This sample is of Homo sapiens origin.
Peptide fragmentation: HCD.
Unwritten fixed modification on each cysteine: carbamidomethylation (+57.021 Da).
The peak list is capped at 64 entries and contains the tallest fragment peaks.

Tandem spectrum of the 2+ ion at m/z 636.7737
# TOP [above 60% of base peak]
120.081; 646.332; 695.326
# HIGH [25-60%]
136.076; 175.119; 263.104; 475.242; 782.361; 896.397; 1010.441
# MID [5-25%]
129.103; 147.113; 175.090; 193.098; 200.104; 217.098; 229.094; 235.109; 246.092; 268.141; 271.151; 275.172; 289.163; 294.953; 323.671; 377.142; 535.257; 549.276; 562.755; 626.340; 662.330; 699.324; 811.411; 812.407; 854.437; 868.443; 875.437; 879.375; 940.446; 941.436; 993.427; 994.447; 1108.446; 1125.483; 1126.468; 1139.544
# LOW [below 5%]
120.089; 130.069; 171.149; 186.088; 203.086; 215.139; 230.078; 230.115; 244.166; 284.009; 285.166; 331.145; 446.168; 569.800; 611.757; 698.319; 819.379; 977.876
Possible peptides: {"FDNNSGYWNR": "near certain"}
PTMs: none
Elemental formula: C56H73N17O18
Explained intensity: 57%
Backbone bonds with an ion: 8 of 9
Protein: Nuclease EXOG, mitochondrial (EXOG, Q9Y2C4)
Position in protein: 168-177
Protein's organism: Homo sapiens
Measured neutral mass: 1271.533 Da
Residues whose order the peaks leave open: G6-Y7
Identified fragments: 120.081: imm F, 136.076: imm Y, 175.119: y1, 229.094: int NN, 230.078: int DN, 235.109: a2, 263.104: b2, 271.151: y2-18, 289.163: y2, 377.142: b3, 475.242: y3, 695.326: y5, 782.361: y6, 879.375: y7-17, 896.397: y7, 993.427: y8-17, 1010.441: y8, 1108.446: y9-17, 1125.483: y9